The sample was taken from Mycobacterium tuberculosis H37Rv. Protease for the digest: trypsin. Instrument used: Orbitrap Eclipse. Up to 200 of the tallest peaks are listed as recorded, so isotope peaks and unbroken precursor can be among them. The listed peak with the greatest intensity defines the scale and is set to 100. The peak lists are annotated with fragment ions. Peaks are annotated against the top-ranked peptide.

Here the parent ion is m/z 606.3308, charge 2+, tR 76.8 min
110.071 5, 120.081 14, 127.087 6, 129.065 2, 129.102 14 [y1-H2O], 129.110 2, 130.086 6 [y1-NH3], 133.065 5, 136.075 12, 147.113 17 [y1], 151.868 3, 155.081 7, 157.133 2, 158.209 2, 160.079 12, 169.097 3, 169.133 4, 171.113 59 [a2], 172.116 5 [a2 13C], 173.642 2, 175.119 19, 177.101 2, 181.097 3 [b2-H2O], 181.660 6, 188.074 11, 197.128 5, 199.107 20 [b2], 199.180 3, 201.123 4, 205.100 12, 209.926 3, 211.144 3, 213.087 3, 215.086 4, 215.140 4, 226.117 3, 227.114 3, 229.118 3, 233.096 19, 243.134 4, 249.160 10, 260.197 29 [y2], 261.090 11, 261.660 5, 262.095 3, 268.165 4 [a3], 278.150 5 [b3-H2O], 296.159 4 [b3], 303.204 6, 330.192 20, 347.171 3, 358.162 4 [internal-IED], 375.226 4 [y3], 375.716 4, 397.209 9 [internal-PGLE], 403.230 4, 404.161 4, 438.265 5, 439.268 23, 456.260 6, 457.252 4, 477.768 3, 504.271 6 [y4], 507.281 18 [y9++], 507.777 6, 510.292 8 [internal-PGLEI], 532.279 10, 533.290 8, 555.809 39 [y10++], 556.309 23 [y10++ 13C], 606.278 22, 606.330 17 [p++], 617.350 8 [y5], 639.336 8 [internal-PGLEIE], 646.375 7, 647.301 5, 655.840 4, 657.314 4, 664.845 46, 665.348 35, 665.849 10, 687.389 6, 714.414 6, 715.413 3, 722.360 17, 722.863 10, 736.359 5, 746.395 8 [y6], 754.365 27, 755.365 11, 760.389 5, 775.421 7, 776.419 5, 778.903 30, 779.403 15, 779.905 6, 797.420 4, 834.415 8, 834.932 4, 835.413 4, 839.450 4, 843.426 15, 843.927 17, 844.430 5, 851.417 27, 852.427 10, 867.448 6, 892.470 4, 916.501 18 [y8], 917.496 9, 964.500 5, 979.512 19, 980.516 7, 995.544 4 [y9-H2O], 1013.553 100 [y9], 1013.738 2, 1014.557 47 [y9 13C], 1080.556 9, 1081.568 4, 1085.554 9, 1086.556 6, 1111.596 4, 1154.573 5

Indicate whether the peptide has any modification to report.
No, none.

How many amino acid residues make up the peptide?
Length: 11 residues.

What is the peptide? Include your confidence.
TPPGLEIEDIK
Reliability: 0.99

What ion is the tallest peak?
The peak at m/z 1013.553 is the ion y9, which here means the last 9 residues (PGLEIEDIK), charge 1+.